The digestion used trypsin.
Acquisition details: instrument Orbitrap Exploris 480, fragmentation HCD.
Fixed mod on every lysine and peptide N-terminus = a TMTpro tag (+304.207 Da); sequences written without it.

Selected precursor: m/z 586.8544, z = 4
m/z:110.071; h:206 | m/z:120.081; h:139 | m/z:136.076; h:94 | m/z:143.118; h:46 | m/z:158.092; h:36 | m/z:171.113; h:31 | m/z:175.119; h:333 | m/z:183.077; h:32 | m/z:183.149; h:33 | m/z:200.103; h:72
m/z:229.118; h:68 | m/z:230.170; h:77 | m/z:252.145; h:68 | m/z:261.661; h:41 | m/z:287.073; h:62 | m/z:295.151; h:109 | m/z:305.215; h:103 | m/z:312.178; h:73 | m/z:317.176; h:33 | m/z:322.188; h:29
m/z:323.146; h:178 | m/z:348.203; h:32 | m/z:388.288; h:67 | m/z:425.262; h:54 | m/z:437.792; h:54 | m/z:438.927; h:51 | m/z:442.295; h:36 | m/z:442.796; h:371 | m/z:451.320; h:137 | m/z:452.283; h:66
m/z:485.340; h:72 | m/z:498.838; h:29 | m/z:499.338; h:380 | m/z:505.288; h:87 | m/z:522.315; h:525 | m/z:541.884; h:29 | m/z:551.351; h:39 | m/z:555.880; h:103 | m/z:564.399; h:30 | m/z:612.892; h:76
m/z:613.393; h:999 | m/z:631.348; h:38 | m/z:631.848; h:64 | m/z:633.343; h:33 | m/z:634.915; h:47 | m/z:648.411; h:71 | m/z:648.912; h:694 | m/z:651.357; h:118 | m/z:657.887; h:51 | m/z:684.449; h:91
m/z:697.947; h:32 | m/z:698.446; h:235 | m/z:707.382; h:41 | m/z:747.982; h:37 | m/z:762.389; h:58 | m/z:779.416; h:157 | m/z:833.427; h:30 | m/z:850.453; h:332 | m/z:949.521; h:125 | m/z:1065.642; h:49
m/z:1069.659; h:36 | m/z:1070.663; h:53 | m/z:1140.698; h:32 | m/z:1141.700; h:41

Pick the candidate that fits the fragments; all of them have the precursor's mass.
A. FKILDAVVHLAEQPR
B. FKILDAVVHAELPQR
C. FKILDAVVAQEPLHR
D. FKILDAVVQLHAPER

C.

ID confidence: very strong, 99%
Fragment ions: Imm-H at 110.071; Imm-F at 120.081; AV-CO internal at 143.118; y1-NH3 at 158.092; AV internal at 171.113; y1 at 175.119; AQ internal at 200.103; LD internal at 229.118; y4^2+ at 261.661; y2-NH3 at 295.151; cleaved tag at 305.215; y2 at 312.178; y8^3+ at 317.176; PLH internal at 348.203; y3 at 425.262; b2^2+ at 442.796; b1 at 452.283; b3^2+ at 499.338; y4-NH3 at 505.288; y4 at 522.315; b4^2+ at 555.880; b5^2+ at 613.393; y5-H2O at 633.343; b6^2+ at 648.912; y5 at 651.357; b7^2+ at 698.446; b8^2+ at 747.982; y6-NH3 at 762.389; y6 at 779.416; y7-NH3 at 833.427; y7 at 850.453; y8 at 949.521